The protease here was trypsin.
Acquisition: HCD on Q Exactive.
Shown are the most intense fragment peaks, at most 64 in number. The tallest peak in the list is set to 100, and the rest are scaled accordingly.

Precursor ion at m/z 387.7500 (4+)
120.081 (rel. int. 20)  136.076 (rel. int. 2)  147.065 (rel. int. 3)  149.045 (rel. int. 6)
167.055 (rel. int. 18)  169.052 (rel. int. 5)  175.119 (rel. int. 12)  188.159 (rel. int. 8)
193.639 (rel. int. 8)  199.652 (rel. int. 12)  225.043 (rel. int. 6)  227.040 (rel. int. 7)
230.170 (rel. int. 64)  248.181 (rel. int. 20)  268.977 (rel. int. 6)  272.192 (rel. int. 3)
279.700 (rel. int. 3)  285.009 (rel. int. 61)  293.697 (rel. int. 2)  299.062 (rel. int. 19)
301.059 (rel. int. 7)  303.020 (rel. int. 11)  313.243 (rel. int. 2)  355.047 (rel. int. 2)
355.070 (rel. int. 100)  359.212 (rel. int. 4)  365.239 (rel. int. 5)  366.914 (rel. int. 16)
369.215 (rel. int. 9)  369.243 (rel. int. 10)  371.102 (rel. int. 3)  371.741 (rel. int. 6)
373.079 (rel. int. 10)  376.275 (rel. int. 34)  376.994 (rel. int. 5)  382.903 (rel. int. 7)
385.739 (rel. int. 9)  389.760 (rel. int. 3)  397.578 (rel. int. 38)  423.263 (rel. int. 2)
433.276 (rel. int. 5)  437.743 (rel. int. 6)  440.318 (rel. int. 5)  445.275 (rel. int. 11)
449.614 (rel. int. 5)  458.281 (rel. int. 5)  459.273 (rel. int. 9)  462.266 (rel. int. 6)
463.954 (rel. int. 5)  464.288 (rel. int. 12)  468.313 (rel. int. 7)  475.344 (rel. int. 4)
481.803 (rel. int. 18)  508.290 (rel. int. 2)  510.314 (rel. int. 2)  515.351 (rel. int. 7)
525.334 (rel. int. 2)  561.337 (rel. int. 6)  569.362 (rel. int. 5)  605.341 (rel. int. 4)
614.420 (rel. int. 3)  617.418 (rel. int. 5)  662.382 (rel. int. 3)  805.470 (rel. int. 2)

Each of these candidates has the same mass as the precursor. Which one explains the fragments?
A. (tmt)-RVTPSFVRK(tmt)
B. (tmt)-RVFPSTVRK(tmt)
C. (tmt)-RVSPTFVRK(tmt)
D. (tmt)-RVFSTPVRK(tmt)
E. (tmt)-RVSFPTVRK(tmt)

Answer A: (tmt)-RVTPSFVRK(tmt). The b and y ion matches total 8 for A, 4 for B, 5 for C, 3 for D and 3 for E.

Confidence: 0.99
Labelled peaks: {"230.17": "intact tag", "376.28": "y1", "120.08": "imm. F", "481.80": "y6++", "459.27": "b6++", "385.74": "b5++", "193.64": "b1++", "515.35": "y2-NH3", "468.31": "b2-NH3", "569.36": "b3-NH3", "433.28": "y5++", "614.42": "y3-NH3", "389.76": "y4++", "293.70": "b3++"}